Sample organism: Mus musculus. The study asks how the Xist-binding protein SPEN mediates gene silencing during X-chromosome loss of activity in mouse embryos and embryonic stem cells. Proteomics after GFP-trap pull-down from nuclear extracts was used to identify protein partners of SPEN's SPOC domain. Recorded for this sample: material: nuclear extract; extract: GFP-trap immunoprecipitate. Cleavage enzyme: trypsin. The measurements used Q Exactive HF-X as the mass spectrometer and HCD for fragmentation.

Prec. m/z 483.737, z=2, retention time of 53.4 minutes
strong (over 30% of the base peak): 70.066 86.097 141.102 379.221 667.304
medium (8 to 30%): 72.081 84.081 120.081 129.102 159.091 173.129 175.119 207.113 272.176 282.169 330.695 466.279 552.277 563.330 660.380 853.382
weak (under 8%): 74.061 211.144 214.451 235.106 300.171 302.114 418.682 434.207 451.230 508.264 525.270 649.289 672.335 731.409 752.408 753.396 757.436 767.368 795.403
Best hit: LWDTFER (0.99)
Intensity explained: 48%; Cleavages seen: 5 of 6; Protein match: Zinc finger CCCH-type antiviral protein 1 (Zc3hav1, Q3UPF5); Position in protein: 857-863; Precursor neutral mass: 965.459 Da; Stretches of unproven order: F5-E6
Matched peaks: T immonium 74.061; L/I immonium 86.097; F immonium 120.081; W immonium 159.091; y_1 175.119; a_2 272.176; b_2 300.171; int. WD 302.114; y_6-NH3^2 418.682; y_3-NH3 434.207; y_3 451.230; y_4 552.277; y_5-H2O 649.289; y_5 667.304; y_6 853.382